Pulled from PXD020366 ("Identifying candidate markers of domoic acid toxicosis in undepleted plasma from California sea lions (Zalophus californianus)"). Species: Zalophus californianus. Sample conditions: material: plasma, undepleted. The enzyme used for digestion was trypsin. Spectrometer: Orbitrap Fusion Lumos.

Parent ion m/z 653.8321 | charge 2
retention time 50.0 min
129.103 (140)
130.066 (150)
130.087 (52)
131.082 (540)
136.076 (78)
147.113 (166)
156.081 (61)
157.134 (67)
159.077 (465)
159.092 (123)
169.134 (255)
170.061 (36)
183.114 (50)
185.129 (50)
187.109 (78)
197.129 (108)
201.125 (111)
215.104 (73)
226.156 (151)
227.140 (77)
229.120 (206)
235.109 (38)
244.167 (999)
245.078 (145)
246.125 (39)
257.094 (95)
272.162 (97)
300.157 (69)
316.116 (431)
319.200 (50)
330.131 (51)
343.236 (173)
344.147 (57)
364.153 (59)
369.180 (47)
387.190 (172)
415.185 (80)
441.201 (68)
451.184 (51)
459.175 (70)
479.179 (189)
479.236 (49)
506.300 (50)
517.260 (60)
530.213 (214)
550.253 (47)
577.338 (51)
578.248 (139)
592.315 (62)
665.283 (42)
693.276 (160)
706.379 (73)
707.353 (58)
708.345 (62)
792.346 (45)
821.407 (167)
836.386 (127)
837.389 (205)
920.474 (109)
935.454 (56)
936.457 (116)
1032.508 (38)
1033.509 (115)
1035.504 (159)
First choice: SALDVDEAYVPK
Confidence in the match: firm, 99%
PTMs: none
Calculated monoisotopic mass: 1305.6452 Da
Mass error: +3.4 ppm
Protein match: Albumin (ALB, A0A6J2DJK1)
Species: Zalophus californianus
Neutral mass: 1305.650 Da
Peptide ends: one end was not made by the enzyme
Residues the ladder does not order: S1-A2
Identified fragments:
244.167 y2
131.082 a2
159.077 b2
316.116 DEA internal
169.134 VP-CO internal
229.120 LD internal
479.179 DEAY internal
343.236 y3
387.190 b4
821.407 y7
147.113 y1
1035.504 y9
226.156 y2-H2O
245.078 DE internal
129.103 y1-H2O
201.125 LD-CO internal
920.474 y8
197.129 VP internal
272.162 b3
415.185 VDEA internal
136.076 immonium Y
187.109 DV-CO internal
227.140 y2-NH3
215.104 DV internal
706.379 y6
459.175 DVDE internal
300.157 ALD internal
157.134 AL-CO internal
364.153 EAY internal
344.147 VDE internal
130.087 y1-NH3
577.338 y5
330.131 DVD internal
185.129 AL internal
506.300 y4
369.180 b4-H2O
235.109 AY internal